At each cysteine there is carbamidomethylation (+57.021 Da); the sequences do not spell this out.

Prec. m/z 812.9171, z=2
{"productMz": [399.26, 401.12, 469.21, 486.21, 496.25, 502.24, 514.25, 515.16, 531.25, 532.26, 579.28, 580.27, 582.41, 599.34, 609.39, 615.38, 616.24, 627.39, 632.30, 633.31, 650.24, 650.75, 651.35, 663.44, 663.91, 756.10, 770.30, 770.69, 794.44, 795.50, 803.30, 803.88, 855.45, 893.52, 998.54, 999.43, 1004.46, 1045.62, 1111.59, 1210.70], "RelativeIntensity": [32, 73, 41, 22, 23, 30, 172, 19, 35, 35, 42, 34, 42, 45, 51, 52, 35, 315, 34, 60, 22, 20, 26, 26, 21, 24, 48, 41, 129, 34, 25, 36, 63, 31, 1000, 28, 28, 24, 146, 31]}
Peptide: IDGEVIPMPAAEQVR
Certainty: good, 90%
Other possibilities: none in contention
PTMs: none
Molecular formula: C70H117N19O23S
Precursor error: -5.8 ppm
Backbone bonds with an ion: 5 of 14
From protein: Uncharacterized protein (AB1Y20_020885, A0AB34JUU1)
Protein positions: 1143-1157
Protein's organism: Prymnesium parvum
Observed mass: 1623.820 Da
Order taken from the database: I1-E4, P7-M8, P9-A11, E12-R15
Explained peaks: 998.54 is y9, 627.39 is b6, 514.25 is b5, 1111.59 is y10, 855.45 is b8, 609.39 is b6-H2O, 599.34 is a6, 803.88 is precursor-H2O++, 531.25 is y4, 1210.70 is y11, 999.43 is y9 isotope, 496.25 is b5-H2O, 486.21 is a5, 515.16 is b5 isotope

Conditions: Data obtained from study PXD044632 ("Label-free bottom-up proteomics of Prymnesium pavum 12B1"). Species: Prymnesium parvum. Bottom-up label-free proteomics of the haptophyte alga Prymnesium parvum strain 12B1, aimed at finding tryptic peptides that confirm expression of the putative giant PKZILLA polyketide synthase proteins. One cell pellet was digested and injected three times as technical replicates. Recorded for this sample: strain: 12B1; material: lyophilized cell pellet; extract: tryptic peptides (urea/SDS lysate). Protein cleavage by trypsin. Spectra were recorded on Orbitrap Fusion using CID fragmentation. Fragments were measured at unit resolution, so match them within 0.5 m/z.